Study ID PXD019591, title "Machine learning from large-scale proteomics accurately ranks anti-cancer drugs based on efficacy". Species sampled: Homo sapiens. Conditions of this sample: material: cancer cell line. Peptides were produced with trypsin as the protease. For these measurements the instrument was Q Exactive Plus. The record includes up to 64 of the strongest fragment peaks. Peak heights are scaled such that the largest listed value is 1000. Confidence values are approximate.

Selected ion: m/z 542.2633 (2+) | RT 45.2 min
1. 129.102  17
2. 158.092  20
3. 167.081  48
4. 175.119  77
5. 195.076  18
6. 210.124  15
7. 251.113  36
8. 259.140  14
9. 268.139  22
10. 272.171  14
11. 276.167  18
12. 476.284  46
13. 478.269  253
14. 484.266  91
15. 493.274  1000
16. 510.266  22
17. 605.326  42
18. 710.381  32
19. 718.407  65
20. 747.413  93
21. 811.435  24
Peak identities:
m/z 158.092: y1-17
m/z 175.119: y1
m/z 259.140: y2-17
m/z 268.139: b2-98
m/z 276.167: y2
m/z 476.284: y4
m/z 493.274: precursor-98^2+
m/z 510.266: b4-98
m/z 605.326: y5
m/z 710.381: b6-98
m/z 718.407: y6
m/z 811.435: b7-98
Top hit: [+42.0106]-S[+79.9663]RIESLTR - 99%
Modified residues: acetylation on the N-terminus and phosphorylation on S1
Elemental formula: C41H75N14O18P
Precursor mass error: -0.1 ppm
Share of listed intensity explained: 70%
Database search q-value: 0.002
From protein: Rho guanine nucleotide exchange factor 2 (ARHGEF2, Q92974)
Taxon: Homo sapiens
Neutral mass: 1082.512 Da
Stretches of unproven order: S1-R2, S5-L6